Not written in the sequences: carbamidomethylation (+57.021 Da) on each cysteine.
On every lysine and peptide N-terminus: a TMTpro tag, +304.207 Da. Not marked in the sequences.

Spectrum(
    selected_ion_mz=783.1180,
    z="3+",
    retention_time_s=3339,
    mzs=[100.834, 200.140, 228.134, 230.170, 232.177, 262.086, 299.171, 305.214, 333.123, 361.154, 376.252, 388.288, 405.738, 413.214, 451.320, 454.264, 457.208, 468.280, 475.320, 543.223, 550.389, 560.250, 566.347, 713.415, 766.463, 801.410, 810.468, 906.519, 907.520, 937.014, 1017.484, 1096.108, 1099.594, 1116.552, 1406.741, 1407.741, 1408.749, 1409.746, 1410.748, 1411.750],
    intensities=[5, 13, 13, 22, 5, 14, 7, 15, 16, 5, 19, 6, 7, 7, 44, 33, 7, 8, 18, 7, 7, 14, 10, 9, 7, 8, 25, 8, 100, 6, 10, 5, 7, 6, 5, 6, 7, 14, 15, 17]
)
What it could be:
1) AVPTEDAKEFAEK | 90%
Molecular formula: C87[13C]21H174N18[15N]6O32; Matched intensity: 18%; Cleavages seen: 3 of 12; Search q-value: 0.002
Labelled peaks:
mz,ion
305.214,whole tag
376.252,b1
451.320,y1
475.320,b2
937.014,y11^2

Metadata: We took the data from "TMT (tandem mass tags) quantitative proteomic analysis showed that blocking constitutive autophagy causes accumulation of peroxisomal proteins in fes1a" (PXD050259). Species of origin: Arabidopsis thaliana. Recorded for this sample: material: seedlings; medium: MS solid medium. Enzyme used for proteolysis: trypsin. Instrument used: Q Exactive HF. Fragmentation used: HCD.